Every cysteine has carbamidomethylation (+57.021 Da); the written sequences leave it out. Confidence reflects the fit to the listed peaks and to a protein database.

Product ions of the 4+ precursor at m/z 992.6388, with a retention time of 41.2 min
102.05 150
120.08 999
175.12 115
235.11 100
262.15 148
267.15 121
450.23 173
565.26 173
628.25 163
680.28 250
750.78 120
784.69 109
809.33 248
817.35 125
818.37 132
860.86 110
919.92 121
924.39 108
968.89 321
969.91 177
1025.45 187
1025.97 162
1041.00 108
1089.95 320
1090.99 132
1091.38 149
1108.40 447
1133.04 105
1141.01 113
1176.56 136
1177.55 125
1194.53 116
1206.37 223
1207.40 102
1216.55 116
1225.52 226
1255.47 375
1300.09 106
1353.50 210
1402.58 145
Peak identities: 175.12 = y(1) +R, 262.15 = y(2) +S, 450.23 = y(4) +ST, 565.26 = y(5) +D, 680.28 = y(6) +D, 809.33 = y(7) +E, 1206.37 = y(10) +DS(+79.97)D, 750.78 = y(12)++ +FF, 817.35 = b(14)++, 860.86 = b(15)++ +S, 968.89 = b(17)++ +SE, 1025.45 = b(18)++ +L, 1089.95 = b(19)++ +E, 1108.40 = y(10)-H3PO4, 1255.47 = b(11)-NH3, 628.25 = b(11)-NH3++, 919.92 = b(17)-H3PO4++, 1225.52 = b(22)-H2O++, 235.11 = int. SF, 102.05 = E immonium, 120.08 = F immonium
Best hit: RREPGGYDS(+79.97)SSTLM(+15.99)SSELETTSFFDS(+79.97)DEDDSTSR, speculative; RREPGGYDSS(+79.97)STLM(+15.99)SSELETTSFFDS(+79.97)DEDDSTSR, speculative; RREPGGYDSSS(+79.97)TLM(+15.99)SSELETTSFFDS(+79.97)DEDDSTSR, speculative; RREPGGY(+79.97)DSSSTLM(+15.99)SSELETTSFFDS(+79.97)DEDDSTSR, speculative
These differ only in where the modification sits.
Observed mass: 3966.526 Da

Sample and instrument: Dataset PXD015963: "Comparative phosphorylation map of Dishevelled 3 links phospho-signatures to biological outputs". The specimen is from Homo sapiens. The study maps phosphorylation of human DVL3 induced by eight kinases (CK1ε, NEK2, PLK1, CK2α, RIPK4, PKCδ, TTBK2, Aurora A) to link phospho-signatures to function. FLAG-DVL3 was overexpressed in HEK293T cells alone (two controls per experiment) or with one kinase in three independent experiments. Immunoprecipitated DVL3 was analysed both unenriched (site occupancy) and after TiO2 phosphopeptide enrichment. Conditions of this sample: strain: HEK293T; material: cells, anti-FLAG immunoprecipitate (DVL3 gel band); genotype: FLAG-DVL3 overexpression; treatment: CK2α co-expression; extract: TiO2 phosphopeptide enrichment. Proteolytic enzyme: trypsin. Fragmentation by HCD; spectra measured on LTQ Orbitrap Elite.